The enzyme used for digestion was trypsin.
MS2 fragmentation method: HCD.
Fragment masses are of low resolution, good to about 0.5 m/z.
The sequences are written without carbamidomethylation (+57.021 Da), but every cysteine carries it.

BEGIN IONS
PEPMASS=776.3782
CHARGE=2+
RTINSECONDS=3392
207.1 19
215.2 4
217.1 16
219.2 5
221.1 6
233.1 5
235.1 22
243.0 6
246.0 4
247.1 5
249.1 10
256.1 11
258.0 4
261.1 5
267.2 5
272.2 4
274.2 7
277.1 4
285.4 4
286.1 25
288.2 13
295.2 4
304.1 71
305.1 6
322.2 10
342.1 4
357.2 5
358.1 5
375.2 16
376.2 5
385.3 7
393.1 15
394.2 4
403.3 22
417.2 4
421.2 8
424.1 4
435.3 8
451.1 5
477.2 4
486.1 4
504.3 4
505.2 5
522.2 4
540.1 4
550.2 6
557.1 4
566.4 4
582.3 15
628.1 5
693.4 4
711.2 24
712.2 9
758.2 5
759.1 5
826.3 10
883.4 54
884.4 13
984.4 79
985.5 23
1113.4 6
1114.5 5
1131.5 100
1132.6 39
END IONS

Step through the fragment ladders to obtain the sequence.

The neutral mass calculated from the precursor m/z 776.3782 and charge 2+ is 1550.742 Da.

y-ion series, C-terminus onward, starting at 19.018 (water plus a proton):
y2 288.2: +269.2 = tentatively L/I + R, order unknown
y3 435.3: +147.1 = F
y4 582.3: +147.0 = F
y5 711.2: +128.9 = E
y6 826.3: +115.1 = D
y7 883.4: +57.1 = G
y8 984.4: +101.0 = T
y9 1131.5: +147.1 = F
From the final y ion to the full peptide (MH+): 420.2 = an unassigned stretch

The b ions, taken from the N-terminus, build up from a proton (1.007):
b2 235.1: +234.1 = tentatively A + Y, or F + S, or H + P, or M(+15.99) + S, order unknown
b3 322.2: +87.1 = S
b4 421.2: +99.0 = V

So far the sequence reads <234.1>SVFTGDEFF<269.2>, with masses in place of the unread parts.

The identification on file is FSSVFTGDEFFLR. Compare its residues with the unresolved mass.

- FS: calculated 234.100, observed 234.1
- LR: calculated 269.185, observed 269.2
Its calculated mass is 1550.741 Da, and the precursor gives 1550.742.

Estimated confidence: very strong, 99%
Assignments:
207.1: a2
217.1: b2-H2O
235.1: b2
288.2: y2
304.1: b3-H2O
322.2: b3
393.1: a4
417.2: y3-H2O
421.2: b4
435.3: y3
550.2: b5-H2O
566.4: y9 2+
582.3: y4
693.4: y5-H2O
711.2: y5
712.2: y5 iso1
826.3: y6
883.4: y7
884.4: y7 iso1
984.4: y8
985.5: y8 iso1
1113.4: y9-H2O
1131.5: y9
1132.6: y9 iso1